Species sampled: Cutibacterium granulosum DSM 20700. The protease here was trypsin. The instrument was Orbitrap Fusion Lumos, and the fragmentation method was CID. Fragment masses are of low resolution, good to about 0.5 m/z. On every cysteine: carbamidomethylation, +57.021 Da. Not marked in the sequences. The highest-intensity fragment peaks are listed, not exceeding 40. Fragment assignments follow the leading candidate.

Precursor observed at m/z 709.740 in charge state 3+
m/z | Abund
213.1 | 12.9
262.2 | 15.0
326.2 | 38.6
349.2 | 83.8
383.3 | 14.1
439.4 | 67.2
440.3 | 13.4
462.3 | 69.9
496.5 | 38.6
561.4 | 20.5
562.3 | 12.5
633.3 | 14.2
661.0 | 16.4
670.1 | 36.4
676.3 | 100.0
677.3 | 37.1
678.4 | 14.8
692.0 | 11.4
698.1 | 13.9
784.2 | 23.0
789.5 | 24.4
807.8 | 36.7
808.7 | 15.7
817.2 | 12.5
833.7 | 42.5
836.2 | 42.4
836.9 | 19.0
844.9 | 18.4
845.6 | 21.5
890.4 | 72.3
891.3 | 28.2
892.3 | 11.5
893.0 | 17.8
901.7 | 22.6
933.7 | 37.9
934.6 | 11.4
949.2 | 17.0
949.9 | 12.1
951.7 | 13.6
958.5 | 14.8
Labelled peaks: {"y6": 676.3, "y3": 349.2, "b18++ or y8": 890.4, "y4": 462.3, "b4": 439.4, "b17++": 833.7, "b3": 326.2, "b5": 496.5, "b19++": 933.7, "y6 isotope": 677.3, "b14++": 670.1, "y7": 789.5, "b16++": 784.2, "y18++": 901.7, "y5": 561.4, "y17++": 844.9, "y19-H2O++": 949.2, "b14-H2O++": 661.0, "y2": 262.2, "b10": 951.7, "b4 isotope": 440.3, "b2": 213.1}
Suggested sequence: VIILGPTGSIGTQTLDVISSR
Posterior probability: 0.99
Modified residues: none; Elemental formula: C93H163N25O31; Share of listed intensity explained: 72%; Source protein: 1-deoxy-D-xylulose 5-phosphate reductoisomerase (dxr, A0A9X5LVE6); Position in protein: 4-24; Species: Cutibacterium granulosum; Measured neutral mass: 2126.198 Da